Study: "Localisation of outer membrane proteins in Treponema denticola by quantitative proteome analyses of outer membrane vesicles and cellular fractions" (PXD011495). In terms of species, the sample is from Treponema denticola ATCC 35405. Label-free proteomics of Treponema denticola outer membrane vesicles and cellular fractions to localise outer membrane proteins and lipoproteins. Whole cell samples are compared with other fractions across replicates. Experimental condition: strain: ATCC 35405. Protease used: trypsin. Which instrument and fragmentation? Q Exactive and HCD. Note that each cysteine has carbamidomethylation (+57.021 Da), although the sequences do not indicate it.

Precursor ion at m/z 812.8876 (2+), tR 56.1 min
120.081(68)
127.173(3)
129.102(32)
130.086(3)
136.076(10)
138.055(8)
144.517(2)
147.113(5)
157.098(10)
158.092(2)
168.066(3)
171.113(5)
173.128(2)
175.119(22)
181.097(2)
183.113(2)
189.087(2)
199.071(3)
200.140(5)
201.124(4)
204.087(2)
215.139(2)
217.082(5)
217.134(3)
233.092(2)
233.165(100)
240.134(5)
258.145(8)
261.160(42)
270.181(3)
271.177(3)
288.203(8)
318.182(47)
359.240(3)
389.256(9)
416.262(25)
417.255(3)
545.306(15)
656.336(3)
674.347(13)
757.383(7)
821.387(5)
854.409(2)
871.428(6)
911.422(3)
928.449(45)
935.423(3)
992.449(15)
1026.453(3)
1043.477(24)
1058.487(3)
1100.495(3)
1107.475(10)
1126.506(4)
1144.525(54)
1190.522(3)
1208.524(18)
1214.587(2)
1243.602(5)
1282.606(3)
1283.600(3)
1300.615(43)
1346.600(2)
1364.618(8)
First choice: FIGVTDGNM(+15.99)EEGALR, 0.99
Monoisotopic mass: 1623.7563 Da | Intensity explained: 88% | Cleavages seen: 13 of 14 | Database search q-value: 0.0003 | Observed mass: 1623.761 Da
Interpreted peaks:
- 233.17: a(2)
- 120.08: Imm-F
- 1144.53: y(11)-CH4SO
- 318.18: b(3)
- 928.45: y(9)-CH4SO
- 1300.62: y(13)-CH4SO
- 261.16: b(2)
- 129.10: int GV-CO
- 416.26: y(4)
- 1043.48: y(10)-CH4SO
- 175.12: y(1)
- 1208.52: y(11)
- 545.31: y(5)
- 992.45: y(9)
- 674.35: y(6)
- 1107.48: y(10)
- 157.10: int GV
- 1364.62: y(13)
- 288.20: y(2)
- 258.15: int GVT
- 757.38: y(7)-CH4SO
- 871.43: y(8)-CH4SO
- 217.08: int TD
- 240.13: int GVT-H2O
- 821.39: y(7)
- 171.11: int IG
- 201.12: int VT
- 270.18: int IGV
- 935.42: y(8)
- 1190.52: y(11)-H2O
- 199.07: int TD-H2O
- 271.18: y(2)-NH3
- 359.24: y(3)
- 656.34: y(6)-H2O
- 158.09: y(1)-NH3
- 183.11: int VT-H2O
- 173.13: int VT-CO
- 189.09: int TD-CO
- 1346.60: y(13)-H2O